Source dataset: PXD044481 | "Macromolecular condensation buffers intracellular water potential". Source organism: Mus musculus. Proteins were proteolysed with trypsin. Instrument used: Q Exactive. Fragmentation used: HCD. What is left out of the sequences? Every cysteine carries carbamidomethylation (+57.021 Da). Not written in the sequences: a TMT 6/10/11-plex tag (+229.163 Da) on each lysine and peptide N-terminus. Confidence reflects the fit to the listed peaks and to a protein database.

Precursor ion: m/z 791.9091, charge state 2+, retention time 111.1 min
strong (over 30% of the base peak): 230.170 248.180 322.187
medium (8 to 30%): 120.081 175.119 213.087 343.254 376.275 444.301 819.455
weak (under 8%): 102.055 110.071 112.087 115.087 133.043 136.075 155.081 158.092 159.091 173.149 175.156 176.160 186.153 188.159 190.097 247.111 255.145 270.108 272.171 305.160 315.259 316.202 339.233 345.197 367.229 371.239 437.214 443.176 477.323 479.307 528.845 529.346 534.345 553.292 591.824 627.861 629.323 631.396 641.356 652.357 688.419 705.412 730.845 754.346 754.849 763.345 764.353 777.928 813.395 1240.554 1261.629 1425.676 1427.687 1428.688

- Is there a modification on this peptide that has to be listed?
  The answer is no.

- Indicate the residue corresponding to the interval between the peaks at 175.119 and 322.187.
  A gap of 147.068 fits phenylalanine (F), residue mass 147.068.

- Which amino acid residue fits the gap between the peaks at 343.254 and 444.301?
  Taking the difference yields 101.047, in agreement with threonine (T), residue mass 101.048.

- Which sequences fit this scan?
  LTFNNPTEDFR
P(correct): 0.99
Could also be: none

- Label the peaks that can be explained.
  imm E 102.055, imm R-NH3 112.087, imm F 120.081, y(1)-NH3 158.092, y(1) 175.119, cleaved tag 230.170, y(2)-NH3 305.160, a(1) 315.259, y(2) 322.187, b(1) 343.254, y(3) 437.214, internal-PTED 443.176, b(2) 444.301, b(4) 705.412, y(6) 764.353, b(5) 819.455, y(10) 1240.554, b(9) 1261.629

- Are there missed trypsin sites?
  There are none.

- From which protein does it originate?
  Protein AF-9 (Mllt3, A2AM29), residues 122 to 132.